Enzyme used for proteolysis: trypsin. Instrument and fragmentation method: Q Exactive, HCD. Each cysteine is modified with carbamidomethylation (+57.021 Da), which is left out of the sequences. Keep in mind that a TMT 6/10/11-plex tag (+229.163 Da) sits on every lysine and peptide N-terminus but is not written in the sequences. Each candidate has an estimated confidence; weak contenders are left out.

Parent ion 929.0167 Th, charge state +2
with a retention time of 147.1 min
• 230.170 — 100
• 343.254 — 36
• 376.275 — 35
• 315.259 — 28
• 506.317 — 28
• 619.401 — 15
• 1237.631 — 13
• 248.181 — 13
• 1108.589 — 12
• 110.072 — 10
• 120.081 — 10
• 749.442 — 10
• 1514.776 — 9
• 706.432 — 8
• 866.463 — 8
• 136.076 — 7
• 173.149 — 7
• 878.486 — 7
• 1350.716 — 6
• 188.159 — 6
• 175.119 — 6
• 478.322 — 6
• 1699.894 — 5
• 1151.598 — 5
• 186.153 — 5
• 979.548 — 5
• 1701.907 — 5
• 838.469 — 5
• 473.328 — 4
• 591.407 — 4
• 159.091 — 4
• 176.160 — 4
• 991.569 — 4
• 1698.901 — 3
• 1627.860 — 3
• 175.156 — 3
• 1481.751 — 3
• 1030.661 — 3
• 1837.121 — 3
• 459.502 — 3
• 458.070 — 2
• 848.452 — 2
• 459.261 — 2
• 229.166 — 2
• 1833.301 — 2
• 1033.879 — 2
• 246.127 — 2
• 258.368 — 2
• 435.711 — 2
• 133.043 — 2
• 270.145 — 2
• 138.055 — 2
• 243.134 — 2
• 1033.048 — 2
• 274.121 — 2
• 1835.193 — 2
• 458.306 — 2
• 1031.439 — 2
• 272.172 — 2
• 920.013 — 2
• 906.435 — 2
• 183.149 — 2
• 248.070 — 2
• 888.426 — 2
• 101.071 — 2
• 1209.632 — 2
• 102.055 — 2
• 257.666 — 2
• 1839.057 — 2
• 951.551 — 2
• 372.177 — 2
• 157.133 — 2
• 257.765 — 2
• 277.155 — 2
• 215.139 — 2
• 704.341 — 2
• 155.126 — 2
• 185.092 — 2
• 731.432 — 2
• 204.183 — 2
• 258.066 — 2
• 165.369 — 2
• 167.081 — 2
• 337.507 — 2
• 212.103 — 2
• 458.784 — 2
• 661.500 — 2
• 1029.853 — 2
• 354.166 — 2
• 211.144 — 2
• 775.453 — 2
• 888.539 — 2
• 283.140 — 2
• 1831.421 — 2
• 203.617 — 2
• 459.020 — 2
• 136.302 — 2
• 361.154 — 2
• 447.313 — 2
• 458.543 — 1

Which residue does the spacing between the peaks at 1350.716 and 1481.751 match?
Gap: 131.035 | Match: methionine (M) | Residue mass: 131.040

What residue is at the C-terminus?
Lysine [K].

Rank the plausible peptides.
IYLSCLEELMK
Probability: 0.99

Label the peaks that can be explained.
376.275: y1+, 749.442: y4+, 878.486: y5+, 991.569: y6+, 1151.598: y7+, 1514.776: y10+, 343.254: b1+, 506.317: b2+, 619.401: b3+, 706.432: b4+, 866.463: b5+, 979.548: b6+, 1108.589: b7+, 1237.631: b8+, 1350.716: b9+, 1481.751: b10+, 731.432: y4-H2O+, 848.452: b5-H2O+, 315.259: a1+, 478.322: a2+, 591.407: a3+, 838.469: a5+, 951.551: a6+, 1209.632: a8+, 920.013: parent-H2O++, 215.139: internal LE-CO, 243.134: internal LE, 246.127: internal CL-CO, 248.070: internal SC, 274.121: internal CL, 277.155: internal YL, 354.166: internal LEE-H2O, 361.154: internal LSC, 372.177: internal LEE, 102.055: imm E, 133.043: imm C(cam), 136.076: imm Y, 230.170: intact tag

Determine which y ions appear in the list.
y1, y4, y5, y6, y7 and y10.

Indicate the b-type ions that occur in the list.
b1, b2, b3, b4, b5, b6, b7, b8, b9 and b10.

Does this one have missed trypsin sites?
Zero.